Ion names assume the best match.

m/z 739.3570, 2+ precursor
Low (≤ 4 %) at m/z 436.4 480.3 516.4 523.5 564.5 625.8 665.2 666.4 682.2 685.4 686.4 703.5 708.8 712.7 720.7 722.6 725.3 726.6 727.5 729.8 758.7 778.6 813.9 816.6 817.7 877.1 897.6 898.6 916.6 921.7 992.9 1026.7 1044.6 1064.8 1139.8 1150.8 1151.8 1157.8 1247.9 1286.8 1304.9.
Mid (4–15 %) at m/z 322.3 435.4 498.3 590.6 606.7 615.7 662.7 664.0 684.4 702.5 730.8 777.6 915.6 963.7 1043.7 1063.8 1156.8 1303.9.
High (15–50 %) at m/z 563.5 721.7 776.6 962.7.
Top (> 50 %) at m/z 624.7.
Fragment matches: [(322.3, "y2"), (435.4, "y3"), (563.5, "y4"), (662.7, "y5"), (776.6, "y6"), (962.7, "y7"), (1063.8, "y8"), (1150.8, "y9"), (624.7, "y10(2+)"), (682.2, "y11(2+)"), (516.4, "b5"), (702.5, "b6"), (816.6, "b7"), (915.6, "b8"), (1043.7, "b9"), (1156.8, "b10"), (1303.9, "b11"), (498.3, "b5-H2O"), (684.4, "b6-H2O"), (898.6, "b8-NH3"), (730.8, "parent-H2O(2+)"), (436.4, "y3 iso1"), (564.5, "y4 iso1"), (685.4, "b6-H2O iso1"), (703.5, "b6 iso1"), (777.6, "y6 iso1"), (817.7, "b7 iso1"), (916.6, "b8 iso1"), (963.7, "y7 iso1"), (1044.6, "b9 iso1"), (1064.8, "y8 iso1"), (1151.8, "y9 iso1"), (1157.8, "b10 iso1"), (1304.9, "b11 iso1")]
Sequence: DDPSTWNVQLFR
Match confidence: 0.99
Modifications: none
Chemical formula: C66H96N18O21
Precursor mass error: -0.2 ppm
Matched intensity: 74%
Observed mass: 1476.699 Da
Order taken from the database: none

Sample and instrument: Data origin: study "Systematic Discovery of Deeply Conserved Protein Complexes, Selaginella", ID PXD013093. Organism(s): Selaginella moellendorffii. Experimental condition: run type: fraction series; material: green tissue; extract: native protein extract, size exclusion chromatography; fraction: SEC fraction 06. The peptides come from proteins digested with trypsin. Spectrometer: Orbitrap Fusion Lumos. Low-resolution MS/MS; allow 0.5 m/z on fragment masses.